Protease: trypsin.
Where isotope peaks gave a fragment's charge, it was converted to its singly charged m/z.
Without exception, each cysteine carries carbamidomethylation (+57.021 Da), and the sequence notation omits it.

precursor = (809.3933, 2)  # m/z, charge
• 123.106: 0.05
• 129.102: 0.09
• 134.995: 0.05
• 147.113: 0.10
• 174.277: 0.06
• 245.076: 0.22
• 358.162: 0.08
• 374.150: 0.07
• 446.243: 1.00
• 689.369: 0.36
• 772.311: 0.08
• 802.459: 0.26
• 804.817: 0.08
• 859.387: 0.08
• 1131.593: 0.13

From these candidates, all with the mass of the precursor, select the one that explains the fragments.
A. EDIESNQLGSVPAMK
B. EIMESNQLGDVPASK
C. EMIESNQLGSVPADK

A, peptide EDIESNQLGSVPAMK. Looking at matched b and y ions, we get 7 for A, 1 for B and 1 for C.

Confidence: near certain
Interpreted peaks: y1-H2O (129.102), y1 (147.113), b2 (245.076), b3 (358.162), y4 (446.243), y7 (689.369), y8 (802.459), y11 (1131.593)